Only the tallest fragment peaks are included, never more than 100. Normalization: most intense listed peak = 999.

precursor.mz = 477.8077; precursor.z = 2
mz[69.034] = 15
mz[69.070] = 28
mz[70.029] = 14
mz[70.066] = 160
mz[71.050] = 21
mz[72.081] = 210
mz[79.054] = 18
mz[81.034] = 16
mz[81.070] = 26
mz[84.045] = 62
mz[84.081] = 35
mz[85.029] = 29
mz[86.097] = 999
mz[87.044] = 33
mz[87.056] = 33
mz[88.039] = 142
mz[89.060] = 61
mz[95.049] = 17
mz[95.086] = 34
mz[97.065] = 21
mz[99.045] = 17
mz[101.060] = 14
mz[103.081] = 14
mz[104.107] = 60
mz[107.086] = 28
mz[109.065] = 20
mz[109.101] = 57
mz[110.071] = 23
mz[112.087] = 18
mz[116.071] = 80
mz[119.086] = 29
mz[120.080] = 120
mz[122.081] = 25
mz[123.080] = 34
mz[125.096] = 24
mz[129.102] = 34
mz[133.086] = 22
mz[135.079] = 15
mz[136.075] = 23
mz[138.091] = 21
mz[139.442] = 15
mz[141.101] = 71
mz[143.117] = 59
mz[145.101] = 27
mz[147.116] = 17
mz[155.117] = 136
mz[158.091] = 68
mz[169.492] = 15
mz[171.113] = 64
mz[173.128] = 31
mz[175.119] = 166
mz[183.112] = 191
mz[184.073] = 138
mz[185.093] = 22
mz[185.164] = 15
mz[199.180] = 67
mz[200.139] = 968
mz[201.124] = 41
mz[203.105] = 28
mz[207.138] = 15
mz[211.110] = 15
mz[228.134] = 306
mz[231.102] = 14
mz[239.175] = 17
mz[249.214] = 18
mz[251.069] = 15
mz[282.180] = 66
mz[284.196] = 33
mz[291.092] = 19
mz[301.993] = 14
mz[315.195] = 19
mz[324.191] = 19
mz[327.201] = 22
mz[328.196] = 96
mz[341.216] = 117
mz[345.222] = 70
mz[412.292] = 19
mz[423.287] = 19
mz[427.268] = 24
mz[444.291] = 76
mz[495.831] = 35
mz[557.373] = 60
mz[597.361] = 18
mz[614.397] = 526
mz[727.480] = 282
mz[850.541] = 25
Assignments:
ion	m/z
y1+ +R	175.119
y3+ +GL	345.222
y4+ +V	444.291
y5+ +L	557.373
y6+ +G	614.397
y7+ +I	727.480
b2+ +NL	228.134
b3+ +I	341.216
y1-NH3+	158.091
y3-NH3+	328.196
y4-NH3+	427.268
y6-NH3+	597.361
b2-NH3+	211.110
b3-NH3+	324.191
a1+	87.056
a2+	200.139
int(IG-CO)	143.117
int(IG)	171.113
int(LIG)	284.196
int(GLVG)	327.201
Imm-V	72.081
Imm-L/I	86.097
Imm-R-NH3	112.087
ID: NLIGLVGLR [firm, 99%]
Mods: none
Formula: C43H79N13O11
Precursor mass error: -1.4 ppm
Share of listed intensity explained: 63%
Backbone bonds with an ion: 6 of 8
Observed mass: 953.601 Da
Order taken from the database: N1-L2, G7-L8

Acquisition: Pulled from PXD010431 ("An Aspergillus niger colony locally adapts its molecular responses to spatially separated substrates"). This one is from Aspergillus niger. Recorded for this sample: extract: tryptic peptides. Digest: trypsin. MS used: Q Exactive.